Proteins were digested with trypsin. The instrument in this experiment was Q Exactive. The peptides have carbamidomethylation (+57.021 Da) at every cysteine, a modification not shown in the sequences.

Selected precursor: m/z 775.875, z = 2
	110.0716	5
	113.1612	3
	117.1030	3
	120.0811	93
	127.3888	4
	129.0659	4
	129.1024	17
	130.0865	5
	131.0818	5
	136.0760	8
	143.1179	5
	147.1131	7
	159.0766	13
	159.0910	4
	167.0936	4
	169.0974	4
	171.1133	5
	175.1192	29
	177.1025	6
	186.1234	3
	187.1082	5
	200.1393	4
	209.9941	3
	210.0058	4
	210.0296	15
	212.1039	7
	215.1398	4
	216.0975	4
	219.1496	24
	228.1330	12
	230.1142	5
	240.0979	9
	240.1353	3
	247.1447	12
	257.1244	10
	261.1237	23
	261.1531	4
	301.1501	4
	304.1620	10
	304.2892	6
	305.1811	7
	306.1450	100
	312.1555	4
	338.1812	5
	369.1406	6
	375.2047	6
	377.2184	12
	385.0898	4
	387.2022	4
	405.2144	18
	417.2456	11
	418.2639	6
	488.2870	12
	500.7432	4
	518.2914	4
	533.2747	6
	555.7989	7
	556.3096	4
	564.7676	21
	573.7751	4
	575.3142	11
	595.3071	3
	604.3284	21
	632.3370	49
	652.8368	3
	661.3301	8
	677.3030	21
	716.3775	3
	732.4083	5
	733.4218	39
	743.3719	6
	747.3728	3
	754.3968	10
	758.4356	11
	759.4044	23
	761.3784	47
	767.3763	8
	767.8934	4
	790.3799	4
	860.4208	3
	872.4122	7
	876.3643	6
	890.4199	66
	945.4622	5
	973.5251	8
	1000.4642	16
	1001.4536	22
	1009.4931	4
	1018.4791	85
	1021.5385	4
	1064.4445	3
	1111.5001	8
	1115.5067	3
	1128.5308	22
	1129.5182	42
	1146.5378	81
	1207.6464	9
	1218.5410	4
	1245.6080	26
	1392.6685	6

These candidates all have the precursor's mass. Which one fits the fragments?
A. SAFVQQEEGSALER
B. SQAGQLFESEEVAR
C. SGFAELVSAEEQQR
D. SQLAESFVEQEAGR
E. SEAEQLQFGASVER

A, sequence SAFVQQEEGSALER. How many b and y ions does each candidate match? 19 for A, 2 for B, 1 for C, 2 for D and 2 for E.

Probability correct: 0.99
Peak assignments: 175.1192 = y1, 304.1620 = y2, 417.2456 = y3, 488.2870 = y4, 575.3142 = y5, 632.3370 = y6, 761.3784 = y7, 890.4199 = y8, 1018.4791 = y9, 1146.5378 = y10, 573.7751 = y10^2+, 1245.6080 = y11, 1392.6685 = y12, 159.0766 = b2, 306.1450 = b3, 405.2144 = b4, 533.2747 = b5, 661.3301 = b6, 790.3799 = b7, 743.3719 = y7-H2O, 872.4122 = y8-H2O, 1000.4642 = y9-H2O, 1001.4536 = y9-NH3, 500.7432 = y9-H2O^2+, 1128.5308 = y10-H2O, 1129.5182 = y10-NH3, 564.7676 = y10-H2O^2+, 387.2022 = b4-H2O, 131.0818 = a2, 377.2184 = a4, 200.1393 = int(VQ-CO), 216.0975 = int(GSA), 219.1496 = int(FV-CO), 228.1330 = int(VQ), 247.1447 = int(FV), 257.1244 = int(QQ), 375.2047 = int(FVQ), 120.0811 = Imm-F